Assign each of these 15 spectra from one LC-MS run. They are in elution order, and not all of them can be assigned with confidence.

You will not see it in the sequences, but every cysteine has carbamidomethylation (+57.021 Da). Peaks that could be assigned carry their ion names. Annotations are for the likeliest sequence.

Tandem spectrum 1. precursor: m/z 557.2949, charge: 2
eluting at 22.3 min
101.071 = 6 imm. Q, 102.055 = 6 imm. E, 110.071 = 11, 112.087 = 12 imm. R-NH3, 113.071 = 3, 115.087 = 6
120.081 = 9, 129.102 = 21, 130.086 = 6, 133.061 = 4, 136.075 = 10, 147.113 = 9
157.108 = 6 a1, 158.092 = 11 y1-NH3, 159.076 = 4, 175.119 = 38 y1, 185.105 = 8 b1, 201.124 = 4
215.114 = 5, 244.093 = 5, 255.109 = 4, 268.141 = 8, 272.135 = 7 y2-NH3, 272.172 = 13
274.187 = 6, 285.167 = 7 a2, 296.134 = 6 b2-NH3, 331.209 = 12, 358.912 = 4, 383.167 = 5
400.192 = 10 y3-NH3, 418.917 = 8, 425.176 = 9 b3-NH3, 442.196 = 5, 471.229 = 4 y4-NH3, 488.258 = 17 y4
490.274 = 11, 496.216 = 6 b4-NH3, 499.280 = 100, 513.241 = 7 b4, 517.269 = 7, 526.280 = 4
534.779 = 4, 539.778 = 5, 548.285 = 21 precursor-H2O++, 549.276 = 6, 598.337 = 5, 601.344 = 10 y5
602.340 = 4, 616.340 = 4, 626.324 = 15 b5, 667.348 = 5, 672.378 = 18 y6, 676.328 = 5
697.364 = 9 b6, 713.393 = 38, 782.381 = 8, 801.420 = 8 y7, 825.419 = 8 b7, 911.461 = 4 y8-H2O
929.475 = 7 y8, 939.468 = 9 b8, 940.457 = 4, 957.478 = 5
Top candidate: [Formyl]-RQEAIAQNR
Confidence: 0.80

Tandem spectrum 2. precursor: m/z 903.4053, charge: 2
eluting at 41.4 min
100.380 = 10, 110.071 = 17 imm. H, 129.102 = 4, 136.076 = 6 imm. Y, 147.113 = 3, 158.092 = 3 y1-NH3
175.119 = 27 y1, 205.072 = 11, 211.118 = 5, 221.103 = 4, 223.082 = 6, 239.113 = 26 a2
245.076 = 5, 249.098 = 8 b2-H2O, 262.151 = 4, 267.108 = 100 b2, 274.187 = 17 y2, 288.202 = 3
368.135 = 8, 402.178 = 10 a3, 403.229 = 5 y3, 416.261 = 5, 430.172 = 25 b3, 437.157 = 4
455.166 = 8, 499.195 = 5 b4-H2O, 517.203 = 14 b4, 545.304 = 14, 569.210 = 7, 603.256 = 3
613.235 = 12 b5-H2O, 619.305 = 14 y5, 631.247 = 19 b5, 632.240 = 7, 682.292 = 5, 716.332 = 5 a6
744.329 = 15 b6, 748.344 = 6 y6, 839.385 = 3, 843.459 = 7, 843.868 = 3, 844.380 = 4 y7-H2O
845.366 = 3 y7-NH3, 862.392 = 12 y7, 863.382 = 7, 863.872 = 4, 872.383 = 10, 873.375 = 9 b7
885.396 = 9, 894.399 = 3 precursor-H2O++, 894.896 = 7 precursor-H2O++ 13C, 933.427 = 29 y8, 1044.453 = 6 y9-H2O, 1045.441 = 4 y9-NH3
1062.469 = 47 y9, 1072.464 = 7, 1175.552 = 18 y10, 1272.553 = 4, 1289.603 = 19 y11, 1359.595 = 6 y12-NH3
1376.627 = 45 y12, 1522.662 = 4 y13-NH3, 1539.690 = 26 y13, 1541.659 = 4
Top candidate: [Formyl]-THYSNIEANESEEVR
Confidence: 0.90
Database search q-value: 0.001

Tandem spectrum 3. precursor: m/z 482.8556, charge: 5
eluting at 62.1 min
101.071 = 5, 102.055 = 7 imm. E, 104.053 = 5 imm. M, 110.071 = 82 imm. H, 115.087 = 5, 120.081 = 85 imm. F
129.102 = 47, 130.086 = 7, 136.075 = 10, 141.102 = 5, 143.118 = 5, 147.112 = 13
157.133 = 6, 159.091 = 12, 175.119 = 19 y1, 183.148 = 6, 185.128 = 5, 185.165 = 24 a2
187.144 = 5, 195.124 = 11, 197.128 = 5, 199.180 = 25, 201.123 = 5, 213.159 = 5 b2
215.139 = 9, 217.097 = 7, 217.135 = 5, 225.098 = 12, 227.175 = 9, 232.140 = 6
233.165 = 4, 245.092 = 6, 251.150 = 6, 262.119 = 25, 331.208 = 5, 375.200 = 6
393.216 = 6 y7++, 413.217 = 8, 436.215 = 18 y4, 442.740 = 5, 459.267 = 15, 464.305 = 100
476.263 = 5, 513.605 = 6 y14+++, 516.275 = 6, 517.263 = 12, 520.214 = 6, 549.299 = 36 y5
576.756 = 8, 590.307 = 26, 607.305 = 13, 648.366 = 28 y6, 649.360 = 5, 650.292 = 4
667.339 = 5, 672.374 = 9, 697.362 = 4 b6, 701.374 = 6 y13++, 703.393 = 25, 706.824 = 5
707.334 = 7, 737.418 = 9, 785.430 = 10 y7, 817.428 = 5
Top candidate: VISHM[Oxidation]LSSHGGEIFLHVLSSSR picked at isotope +1
Confidence: 0.90
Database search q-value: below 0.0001

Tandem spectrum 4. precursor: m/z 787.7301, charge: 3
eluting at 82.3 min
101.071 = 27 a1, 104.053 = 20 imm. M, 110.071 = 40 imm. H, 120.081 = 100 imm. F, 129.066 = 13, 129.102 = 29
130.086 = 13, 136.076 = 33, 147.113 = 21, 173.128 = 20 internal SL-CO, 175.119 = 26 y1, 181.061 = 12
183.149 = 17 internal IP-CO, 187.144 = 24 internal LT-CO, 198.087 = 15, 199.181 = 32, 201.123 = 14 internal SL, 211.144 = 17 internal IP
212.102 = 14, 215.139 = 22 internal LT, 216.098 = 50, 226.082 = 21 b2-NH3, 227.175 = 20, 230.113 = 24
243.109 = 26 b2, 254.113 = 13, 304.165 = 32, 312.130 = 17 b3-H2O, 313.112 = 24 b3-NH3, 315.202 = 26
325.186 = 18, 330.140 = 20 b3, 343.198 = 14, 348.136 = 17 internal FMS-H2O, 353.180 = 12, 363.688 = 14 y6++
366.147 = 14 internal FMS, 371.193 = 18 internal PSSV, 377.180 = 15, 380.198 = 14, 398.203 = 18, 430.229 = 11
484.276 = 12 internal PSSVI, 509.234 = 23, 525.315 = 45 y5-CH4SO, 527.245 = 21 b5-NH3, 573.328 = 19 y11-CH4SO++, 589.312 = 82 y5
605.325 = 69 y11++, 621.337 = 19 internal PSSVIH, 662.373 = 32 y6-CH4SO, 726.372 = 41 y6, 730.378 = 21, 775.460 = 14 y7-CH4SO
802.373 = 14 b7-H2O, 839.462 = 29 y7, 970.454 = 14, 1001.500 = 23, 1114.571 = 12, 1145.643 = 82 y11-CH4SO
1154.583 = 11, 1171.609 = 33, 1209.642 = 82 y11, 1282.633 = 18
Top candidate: QNSLTQ[Deamidated]FMSIPSSVIHPAM[Oxidation]VR picked at isotope +1
Confidence: 0.65
Lower-ranked matches: QNSLTQFMSIPSSVIHPAM[Oxidation]VR picked at isotope +2 (0.25)

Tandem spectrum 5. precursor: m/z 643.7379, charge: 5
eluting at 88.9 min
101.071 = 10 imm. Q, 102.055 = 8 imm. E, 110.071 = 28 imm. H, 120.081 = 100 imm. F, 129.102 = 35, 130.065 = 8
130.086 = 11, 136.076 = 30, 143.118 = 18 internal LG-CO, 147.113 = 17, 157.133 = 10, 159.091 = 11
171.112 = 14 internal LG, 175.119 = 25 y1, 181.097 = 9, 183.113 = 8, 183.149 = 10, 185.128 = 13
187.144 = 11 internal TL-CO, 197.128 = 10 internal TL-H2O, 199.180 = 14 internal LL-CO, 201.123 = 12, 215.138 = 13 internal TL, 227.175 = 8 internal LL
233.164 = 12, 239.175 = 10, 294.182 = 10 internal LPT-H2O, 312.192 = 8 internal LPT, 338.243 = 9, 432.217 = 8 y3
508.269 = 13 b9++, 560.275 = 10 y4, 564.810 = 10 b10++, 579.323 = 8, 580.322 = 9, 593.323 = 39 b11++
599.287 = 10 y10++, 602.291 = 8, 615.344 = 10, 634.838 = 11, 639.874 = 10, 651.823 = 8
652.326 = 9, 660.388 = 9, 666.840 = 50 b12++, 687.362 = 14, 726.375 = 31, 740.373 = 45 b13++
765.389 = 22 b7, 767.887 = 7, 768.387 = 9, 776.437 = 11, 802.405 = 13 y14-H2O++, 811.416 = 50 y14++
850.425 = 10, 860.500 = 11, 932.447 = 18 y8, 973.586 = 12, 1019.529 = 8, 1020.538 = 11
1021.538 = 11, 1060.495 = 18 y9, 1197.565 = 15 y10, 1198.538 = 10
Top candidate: GRPEPLDLHLGM[Oxidation]FLPTLLHQATAEQQER picked at isotope +1
Confidence: 0.90
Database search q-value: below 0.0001

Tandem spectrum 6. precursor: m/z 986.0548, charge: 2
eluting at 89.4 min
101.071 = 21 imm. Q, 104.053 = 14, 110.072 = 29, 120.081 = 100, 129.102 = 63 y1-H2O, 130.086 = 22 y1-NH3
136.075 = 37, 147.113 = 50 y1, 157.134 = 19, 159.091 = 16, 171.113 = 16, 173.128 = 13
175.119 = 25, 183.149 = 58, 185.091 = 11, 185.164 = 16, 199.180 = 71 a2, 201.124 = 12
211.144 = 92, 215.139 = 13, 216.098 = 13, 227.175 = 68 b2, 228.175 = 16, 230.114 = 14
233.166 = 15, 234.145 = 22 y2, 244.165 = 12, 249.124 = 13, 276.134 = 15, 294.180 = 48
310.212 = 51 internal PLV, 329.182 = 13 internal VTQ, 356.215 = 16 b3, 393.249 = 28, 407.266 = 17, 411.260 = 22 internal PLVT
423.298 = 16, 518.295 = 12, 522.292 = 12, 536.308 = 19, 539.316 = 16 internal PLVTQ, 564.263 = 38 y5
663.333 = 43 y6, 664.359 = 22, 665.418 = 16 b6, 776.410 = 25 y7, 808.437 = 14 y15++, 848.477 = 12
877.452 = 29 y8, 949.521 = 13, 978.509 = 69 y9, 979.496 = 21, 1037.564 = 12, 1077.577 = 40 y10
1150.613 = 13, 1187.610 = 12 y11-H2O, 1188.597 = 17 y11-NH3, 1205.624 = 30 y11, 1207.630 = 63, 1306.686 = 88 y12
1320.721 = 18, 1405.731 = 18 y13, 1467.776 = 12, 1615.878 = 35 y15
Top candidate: LLEPLVTQVTTLVNTN[Deamidated]SK
Confidence: 0.65
Lower-ranked matches: LLEPLVTQVTTLVN[Deamidated]TNSK (0.30)

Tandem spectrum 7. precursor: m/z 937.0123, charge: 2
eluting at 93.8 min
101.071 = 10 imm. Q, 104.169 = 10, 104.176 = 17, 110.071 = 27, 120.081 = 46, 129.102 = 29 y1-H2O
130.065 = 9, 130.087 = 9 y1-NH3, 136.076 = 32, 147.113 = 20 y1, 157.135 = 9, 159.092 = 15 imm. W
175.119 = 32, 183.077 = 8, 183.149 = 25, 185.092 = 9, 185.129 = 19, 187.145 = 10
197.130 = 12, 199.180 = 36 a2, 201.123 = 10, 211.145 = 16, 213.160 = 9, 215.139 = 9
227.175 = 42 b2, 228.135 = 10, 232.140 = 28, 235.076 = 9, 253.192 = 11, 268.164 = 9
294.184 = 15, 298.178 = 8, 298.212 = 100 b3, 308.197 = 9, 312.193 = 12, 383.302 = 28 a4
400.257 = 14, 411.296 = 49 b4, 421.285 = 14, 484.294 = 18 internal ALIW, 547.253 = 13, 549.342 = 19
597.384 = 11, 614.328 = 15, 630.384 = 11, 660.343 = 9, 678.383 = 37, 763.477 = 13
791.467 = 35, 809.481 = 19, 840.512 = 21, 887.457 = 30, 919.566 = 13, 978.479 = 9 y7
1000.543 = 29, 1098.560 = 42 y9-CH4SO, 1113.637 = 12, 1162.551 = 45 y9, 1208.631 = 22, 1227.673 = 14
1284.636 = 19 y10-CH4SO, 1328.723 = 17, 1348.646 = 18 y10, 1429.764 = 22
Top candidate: LIALIWPSEWQM[Oxidation]IQK picked at isotope +1
Confidence: 0.98
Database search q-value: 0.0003

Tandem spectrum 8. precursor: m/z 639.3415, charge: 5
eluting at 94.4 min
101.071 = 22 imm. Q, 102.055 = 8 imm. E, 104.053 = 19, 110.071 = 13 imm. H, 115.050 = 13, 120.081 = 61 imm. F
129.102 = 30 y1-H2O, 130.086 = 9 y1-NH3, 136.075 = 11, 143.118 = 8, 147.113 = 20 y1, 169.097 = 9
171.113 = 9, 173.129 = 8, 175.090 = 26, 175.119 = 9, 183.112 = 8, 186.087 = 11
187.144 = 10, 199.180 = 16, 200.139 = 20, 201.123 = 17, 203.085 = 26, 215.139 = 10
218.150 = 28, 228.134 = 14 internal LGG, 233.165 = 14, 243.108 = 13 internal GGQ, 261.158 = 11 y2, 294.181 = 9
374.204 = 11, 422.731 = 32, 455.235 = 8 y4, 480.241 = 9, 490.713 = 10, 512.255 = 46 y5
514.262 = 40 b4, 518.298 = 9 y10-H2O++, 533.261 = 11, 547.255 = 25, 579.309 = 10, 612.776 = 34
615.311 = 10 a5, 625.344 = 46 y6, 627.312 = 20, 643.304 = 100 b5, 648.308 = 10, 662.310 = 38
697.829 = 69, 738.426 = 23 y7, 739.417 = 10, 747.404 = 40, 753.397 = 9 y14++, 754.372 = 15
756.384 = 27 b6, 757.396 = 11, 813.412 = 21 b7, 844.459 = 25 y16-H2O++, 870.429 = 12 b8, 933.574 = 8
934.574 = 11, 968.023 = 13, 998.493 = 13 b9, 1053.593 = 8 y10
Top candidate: RLEDELGGQFLDLSLHDTVTTLILGGHNK picked at isotope +1
Confidence: 0.99
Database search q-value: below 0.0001

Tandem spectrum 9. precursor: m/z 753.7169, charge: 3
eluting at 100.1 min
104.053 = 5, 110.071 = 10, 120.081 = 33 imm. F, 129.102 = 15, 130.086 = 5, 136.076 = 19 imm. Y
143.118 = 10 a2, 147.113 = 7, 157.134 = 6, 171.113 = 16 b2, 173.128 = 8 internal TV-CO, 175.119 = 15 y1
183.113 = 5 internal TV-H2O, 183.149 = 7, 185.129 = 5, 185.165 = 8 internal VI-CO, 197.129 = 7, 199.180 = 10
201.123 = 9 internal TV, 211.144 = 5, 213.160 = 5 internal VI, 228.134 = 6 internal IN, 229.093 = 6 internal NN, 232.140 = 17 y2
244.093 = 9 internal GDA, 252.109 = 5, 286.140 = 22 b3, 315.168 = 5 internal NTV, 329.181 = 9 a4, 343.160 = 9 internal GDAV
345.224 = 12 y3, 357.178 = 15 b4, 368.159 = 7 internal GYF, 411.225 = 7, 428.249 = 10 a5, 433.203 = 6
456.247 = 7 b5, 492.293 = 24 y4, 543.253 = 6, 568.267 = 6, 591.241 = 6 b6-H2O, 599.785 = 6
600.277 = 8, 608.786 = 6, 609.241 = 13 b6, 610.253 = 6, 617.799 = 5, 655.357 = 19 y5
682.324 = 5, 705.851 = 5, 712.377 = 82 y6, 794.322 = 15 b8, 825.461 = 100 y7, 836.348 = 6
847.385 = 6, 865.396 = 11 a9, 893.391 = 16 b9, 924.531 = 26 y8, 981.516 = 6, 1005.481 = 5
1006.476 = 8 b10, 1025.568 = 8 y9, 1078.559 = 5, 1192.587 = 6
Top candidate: LGDAVEQGVINNTVLGYFIGR with an aluminium ion in place of three protons (+23.958 Da); the site is not settled
Confidence: 0.90

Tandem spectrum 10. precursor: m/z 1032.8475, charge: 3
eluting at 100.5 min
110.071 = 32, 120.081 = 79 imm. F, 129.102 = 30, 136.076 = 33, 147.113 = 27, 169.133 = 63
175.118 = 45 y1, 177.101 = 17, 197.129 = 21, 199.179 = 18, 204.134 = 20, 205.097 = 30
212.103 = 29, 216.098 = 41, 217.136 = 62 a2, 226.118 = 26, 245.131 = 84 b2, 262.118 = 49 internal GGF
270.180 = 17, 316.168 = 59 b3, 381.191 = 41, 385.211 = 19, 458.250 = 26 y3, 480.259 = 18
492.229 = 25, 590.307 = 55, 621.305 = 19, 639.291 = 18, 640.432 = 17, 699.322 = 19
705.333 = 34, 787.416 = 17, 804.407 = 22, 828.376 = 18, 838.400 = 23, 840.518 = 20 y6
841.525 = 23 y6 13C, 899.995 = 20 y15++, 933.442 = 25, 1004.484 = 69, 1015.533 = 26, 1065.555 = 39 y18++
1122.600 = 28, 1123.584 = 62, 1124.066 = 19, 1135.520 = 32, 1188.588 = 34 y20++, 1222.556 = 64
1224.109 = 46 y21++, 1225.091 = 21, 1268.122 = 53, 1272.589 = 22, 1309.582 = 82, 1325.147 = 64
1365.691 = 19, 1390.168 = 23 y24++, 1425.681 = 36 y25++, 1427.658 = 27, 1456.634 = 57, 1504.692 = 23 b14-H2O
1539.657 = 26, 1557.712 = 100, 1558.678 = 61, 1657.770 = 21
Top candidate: IMAMNSAMDTTELLGGFEQVDLIRPWR picked at isotope +2
Confidence: 0.90
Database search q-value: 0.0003

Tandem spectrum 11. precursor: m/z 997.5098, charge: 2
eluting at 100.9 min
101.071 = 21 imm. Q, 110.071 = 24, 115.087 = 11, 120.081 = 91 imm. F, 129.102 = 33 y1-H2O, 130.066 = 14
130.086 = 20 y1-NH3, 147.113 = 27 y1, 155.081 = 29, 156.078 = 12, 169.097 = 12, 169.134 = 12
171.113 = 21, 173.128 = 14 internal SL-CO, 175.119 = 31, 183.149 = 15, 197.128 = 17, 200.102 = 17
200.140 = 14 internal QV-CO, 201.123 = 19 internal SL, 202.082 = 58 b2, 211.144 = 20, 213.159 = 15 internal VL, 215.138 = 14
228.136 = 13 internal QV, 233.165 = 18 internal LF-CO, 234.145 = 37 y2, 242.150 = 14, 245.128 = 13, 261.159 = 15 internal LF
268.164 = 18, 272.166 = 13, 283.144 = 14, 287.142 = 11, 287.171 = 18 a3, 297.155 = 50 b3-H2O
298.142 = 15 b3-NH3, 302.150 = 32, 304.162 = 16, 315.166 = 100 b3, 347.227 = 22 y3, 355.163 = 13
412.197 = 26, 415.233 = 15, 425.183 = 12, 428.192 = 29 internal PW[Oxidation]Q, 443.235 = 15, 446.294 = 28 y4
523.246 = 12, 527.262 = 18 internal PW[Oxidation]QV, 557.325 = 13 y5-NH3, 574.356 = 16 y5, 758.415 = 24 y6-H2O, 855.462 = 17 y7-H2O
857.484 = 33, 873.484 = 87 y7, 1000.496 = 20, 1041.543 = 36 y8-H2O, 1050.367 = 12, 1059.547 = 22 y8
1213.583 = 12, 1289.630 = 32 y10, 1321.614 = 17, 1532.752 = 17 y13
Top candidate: NSLFGSVETWPW[Oxidation]QVLSK
Confidence: 0.70

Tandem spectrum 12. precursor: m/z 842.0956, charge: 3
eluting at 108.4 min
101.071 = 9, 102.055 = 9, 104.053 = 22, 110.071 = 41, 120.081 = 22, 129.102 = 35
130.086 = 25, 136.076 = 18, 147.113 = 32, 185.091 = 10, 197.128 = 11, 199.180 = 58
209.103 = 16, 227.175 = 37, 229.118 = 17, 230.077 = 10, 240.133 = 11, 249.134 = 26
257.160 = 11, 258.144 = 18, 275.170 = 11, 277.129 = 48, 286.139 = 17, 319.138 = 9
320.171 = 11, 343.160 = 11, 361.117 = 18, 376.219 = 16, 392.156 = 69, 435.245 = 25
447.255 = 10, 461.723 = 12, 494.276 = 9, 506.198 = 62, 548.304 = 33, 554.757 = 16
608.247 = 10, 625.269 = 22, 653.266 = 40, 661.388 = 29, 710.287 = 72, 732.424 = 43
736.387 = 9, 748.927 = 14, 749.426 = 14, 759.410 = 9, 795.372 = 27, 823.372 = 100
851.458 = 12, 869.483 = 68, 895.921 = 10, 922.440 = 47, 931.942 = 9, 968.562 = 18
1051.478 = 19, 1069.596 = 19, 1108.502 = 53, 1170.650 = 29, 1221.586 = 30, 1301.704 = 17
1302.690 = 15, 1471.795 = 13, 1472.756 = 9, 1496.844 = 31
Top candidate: unidentified

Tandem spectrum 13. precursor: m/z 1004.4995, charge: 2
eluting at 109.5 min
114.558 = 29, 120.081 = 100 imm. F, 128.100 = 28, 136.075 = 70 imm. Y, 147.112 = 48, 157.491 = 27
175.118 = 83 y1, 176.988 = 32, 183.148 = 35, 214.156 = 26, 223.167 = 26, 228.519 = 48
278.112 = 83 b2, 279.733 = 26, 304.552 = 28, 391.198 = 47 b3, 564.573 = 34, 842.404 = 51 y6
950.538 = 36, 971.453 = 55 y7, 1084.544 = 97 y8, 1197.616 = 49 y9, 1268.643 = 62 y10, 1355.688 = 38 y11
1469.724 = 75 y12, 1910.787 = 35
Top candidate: YNLM[Oxidation]NSAIIEMFEFIR picked at isotope +1
Confidence: 0.99
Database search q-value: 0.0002

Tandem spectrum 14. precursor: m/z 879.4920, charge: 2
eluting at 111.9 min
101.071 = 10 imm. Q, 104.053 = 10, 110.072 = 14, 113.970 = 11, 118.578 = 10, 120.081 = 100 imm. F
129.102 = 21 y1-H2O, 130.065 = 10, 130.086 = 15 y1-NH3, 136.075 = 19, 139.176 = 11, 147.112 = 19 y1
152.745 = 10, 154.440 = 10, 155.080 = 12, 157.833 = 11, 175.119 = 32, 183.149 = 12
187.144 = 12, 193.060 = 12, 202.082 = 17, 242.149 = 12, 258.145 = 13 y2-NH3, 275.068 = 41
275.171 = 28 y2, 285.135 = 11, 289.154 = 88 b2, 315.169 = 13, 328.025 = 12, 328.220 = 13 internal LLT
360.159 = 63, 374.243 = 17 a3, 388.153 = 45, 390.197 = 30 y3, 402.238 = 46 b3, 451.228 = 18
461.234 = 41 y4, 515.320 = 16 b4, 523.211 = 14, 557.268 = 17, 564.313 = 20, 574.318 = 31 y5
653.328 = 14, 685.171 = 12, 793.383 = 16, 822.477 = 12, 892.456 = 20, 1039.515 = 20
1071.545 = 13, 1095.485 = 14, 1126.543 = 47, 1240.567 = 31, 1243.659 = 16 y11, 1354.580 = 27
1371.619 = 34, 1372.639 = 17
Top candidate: [Formyl]-IFLLTNNNLLLADQK
Confidence: 0.90
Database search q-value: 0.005

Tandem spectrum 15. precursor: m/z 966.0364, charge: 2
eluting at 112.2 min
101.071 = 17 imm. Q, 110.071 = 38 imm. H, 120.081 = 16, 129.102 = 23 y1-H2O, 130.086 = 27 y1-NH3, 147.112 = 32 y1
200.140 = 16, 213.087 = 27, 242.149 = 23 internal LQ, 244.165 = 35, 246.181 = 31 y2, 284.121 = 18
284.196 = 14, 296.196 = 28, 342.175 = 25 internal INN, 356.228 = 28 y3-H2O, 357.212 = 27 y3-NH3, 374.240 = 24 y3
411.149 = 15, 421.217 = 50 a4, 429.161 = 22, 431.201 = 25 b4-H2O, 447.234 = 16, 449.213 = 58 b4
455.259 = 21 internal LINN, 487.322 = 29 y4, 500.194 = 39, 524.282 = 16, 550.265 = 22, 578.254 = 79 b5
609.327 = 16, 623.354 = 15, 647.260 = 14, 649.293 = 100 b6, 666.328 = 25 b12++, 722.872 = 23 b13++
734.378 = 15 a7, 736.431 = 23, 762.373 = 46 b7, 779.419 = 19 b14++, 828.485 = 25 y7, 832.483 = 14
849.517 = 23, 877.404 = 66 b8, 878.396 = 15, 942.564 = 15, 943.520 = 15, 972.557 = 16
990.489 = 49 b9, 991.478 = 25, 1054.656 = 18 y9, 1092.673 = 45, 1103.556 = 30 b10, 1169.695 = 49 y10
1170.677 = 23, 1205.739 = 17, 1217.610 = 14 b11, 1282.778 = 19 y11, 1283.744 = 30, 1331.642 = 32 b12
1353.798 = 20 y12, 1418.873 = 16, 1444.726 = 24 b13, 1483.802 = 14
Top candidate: EIS[Dehydrated]HEAIDLINNLLQVK
Confidence: 0.50
Lower-ranked matches: E[Dehydrated]ISHEAIDLINNLLQVK (0.35)

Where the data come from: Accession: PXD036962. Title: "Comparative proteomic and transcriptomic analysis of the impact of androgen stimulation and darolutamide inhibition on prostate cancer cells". Species: Homo sapiens. enzyme=trypsin. The instrument was Q Exactive Plus, and the fragmentation method was HCD.